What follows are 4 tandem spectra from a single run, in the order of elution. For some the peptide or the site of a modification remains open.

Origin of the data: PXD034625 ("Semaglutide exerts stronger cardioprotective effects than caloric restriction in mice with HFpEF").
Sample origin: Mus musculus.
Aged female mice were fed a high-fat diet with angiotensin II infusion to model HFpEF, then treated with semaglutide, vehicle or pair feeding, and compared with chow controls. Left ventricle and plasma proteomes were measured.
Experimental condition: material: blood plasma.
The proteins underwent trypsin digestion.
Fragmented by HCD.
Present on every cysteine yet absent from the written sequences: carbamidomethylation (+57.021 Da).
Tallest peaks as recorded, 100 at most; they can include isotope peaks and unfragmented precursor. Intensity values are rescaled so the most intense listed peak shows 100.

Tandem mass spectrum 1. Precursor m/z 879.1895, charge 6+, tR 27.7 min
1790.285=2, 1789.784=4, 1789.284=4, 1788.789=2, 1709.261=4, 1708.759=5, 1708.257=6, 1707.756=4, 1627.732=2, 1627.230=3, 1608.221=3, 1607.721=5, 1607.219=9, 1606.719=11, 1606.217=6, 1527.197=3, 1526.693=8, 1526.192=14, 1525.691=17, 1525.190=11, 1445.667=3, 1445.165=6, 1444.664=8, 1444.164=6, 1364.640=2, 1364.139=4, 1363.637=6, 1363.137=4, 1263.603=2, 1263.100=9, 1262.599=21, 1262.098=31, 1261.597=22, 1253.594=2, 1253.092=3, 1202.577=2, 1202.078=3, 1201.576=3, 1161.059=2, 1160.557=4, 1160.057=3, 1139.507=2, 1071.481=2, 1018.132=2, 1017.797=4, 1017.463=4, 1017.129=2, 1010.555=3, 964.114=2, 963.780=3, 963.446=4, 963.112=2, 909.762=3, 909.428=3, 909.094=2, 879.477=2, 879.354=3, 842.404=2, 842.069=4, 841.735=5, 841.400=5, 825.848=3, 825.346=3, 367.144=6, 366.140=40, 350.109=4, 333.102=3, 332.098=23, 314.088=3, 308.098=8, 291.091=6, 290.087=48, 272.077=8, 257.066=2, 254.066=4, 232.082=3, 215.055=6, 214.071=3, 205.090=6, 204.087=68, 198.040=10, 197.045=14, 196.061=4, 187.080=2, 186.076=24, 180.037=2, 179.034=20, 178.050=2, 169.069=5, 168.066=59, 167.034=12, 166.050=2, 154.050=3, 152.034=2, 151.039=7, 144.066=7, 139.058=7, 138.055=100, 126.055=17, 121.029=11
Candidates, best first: no peptide assigned

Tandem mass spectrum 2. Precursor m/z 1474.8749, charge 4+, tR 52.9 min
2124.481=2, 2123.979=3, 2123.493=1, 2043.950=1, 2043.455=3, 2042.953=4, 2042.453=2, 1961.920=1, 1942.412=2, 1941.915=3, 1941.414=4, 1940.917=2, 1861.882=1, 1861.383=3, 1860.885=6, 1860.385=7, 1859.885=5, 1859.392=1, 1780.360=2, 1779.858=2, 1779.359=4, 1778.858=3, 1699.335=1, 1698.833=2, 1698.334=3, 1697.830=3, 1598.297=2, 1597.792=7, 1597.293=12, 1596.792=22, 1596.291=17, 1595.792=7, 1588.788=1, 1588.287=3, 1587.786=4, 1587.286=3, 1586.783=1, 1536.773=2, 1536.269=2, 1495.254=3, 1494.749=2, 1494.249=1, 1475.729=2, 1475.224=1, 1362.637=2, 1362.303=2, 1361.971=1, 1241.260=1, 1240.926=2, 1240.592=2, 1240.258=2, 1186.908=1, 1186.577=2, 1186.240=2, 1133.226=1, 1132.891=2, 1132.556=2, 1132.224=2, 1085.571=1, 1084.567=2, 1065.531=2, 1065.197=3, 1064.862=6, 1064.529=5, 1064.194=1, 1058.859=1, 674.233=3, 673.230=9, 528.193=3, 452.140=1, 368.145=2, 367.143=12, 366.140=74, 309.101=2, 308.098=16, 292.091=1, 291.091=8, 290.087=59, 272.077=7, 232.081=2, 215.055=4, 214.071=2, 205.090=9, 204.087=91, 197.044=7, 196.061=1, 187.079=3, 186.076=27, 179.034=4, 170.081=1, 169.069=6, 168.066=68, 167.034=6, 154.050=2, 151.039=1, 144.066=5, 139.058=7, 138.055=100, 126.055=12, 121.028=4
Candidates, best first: unassigned

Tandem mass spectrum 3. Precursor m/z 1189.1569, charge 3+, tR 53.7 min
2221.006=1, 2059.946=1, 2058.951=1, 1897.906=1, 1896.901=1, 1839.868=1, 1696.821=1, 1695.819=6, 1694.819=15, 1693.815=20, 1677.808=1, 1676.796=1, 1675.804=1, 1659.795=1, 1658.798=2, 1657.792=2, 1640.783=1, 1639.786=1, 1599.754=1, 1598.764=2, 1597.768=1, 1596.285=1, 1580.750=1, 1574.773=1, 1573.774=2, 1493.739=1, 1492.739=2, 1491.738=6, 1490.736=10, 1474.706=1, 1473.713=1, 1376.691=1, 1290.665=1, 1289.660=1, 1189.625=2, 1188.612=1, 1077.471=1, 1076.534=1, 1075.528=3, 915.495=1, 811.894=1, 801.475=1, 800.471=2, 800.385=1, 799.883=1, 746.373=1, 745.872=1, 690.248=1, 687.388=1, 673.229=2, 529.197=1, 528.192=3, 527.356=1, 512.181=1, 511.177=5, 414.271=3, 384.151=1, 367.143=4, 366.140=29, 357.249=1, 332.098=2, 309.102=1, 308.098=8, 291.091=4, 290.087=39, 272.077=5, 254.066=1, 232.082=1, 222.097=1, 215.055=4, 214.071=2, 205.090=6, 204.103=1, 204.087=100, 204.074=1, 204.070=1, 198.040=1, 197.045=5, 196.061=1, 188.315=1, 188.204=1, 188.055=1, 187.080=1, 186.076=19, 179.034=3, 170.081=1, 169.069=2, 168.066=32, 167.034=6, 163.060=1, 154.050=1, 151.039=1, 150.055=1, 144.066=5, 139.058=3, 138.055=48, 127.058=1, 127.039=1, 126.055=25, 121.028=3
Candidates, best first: {"NSTLCDLCIGPLK, glycosylated (about 2075 Da of glycan, composition uncertain)": "high"}
Ion assignments: 138.055 oxonium HexNAc fragment, 139.058 oxonium HexNAc fragment 13C, 144.066 oxonium HexNAc fragment, 168.066 oxonium HexNAc-2H2O, 169.069 oxonium HexNAc-2H2O 13C, 186.076 oxonium HexNAc-H2O, 187.080 oxonium HexNAc-H2O 13C, 204.087 oxonium HexNAc, 205.090 oxonium HexNAc 13C, 290.087 oxonium NeuGc-H2O, 291.091 oxonium NeuGc-H2O 13C, 308.098 oxonium NeuGc, 309.102 oxonium NeuGc 13C, 366.140 oxonium HexHexNAc, 367.143 oxonium HexHexNAc 13C, 414.271 y4, 527.356 y5, 528.192 oxonium Hex2HexNAc, 529.197 oxonium Hex2HexNAc 13C, 687.388 y6, 745.872 Y0(2+), 746.373 Y0(2+) 13C, 800.471 y7, 801.475 y7 13C, 915.495 y8, 1075.528 y9, 1076.534 y9 13C, 1289.660 y11, 1290.665 y11 13C, 1490.736 Y0, 1491.738 Y0 13C, 1492.739 Y0 13C2, 1493.739 Y0 13C3, 1693.815 Y1, 1694.819 Y1 13C, 1695.819 Y1 13C2, 1696.821 Y1 13C3, 1896.901 Y2, 1897.906 Y2 13C

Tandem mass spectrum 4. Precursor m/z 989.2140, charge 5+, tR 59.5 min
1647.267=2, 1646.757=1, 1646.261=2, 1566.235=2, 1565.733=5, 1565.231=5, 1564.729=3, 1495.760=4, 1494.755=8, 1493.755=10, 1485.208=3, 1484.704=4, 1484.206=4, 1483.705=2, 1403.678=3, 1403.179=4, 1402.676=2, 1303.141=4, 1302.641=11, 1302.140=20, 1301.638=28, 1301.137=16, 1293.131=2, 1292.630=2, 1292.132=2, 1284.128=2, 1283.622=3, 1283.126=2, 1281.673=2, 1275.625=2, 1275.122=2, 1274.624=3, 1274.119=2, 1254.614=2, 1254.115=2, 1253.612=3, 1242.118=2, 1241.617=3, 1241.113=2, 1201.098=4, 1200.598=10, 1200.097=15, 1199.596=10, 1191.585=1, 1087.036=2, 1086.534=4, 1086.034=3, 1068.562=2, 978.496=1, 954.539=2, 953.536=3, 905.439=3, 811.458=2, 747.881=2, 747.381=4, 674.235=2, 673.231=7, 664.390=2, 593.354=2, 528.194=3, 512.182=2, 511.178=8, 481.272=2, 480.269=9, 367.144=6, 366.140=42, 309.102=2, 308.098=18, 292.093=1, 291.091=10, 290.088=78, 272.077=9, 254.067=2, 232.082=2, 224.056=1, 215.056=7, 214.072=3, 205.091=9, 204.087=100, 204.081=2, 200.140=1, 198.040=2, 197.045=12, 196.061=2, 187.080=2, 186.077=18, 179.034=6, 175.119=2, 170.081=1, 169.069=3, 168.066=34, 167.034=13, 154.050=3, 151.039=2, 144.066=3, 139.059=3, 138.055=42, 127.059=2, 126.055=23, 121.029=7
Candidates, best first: {"N[Glycan:HexNAc4Hex5NeuGc3]ISEGFSGIPDNVDAAFALPAHR": "high"}
Ion assignments: 138.055 oxonium HexNAc fragment, 139.059 oxonium HexNAc fragment 13C, 144.066 oxonium HexNAc fragment, 168.066 oxonium HexNAc-2H2O, 169.069 oxonium HexNAc-2H2O 13C, 175.119 y1, 186.077 oxonium HexNAc-H2O, 187.080 oxonium HexNAc-H2O 13C, 200.140 a2, 204.087 oxonium HexNAc, 205.091 oxonium HexNAc 13C, 290.088 oxonium NeuGc-H2O, 291.091 oxonium NeuGc-H2O 13C, 292.093 oxonium NeuGc-H2O 13C2, 308.098 oxonium NeuGc, 309.102 oxonium NeuGc 13C, 366.140 oxonium HexHexNAc, 367.144 oxonium HexHexNAc 13C, 480.269 y4, 481.272 y4 13C, 528.194 oxonium Hex2HexNAc, 593.354 y5, 664.390 y6, 747.381 y14(2+), 747.881 y14(2+) 13C, 811.458 y7, 905.439 b9, 953.536 y9, 954.539 y9 13C, 1068.562 y10, 1086.034 y21(2+), 1086.534 y21(2+) 13C, 1087.036 y21(2+) 13C2, 1199.596 Y0(2+), 1200.097 Y0(2+) 13C, 1200.598 Y0(2+) 13C2, 1201.098 Y0(2+) 13C3, 1281.673 y12, 1301.137 Y1(2+), 1301.638 Y1(2+) 13C, 1302.140 Y1(2+) 13C2, 1302.641 Y1(2+) 13C3, 1402.676 Y2(2+), 1403.179 Y2(2+) 13C, 1403.678 Y2(2+) 13C2, 1483.705 Y3(2+), 1484.206 Y3(2+) 13C, 1484.704 Y3(2+) 13C2, 1485.208 Y3(2+) 13C3, 1493.755 y14, 1494.755 y14 13C, 1495.760 y14 13C2, 1564.729 Y4(2+), 1565.231 Y4(2+) 13C, 1565.733 Y4(2+) 13C2, 1566.235 Y4(2+) 13C3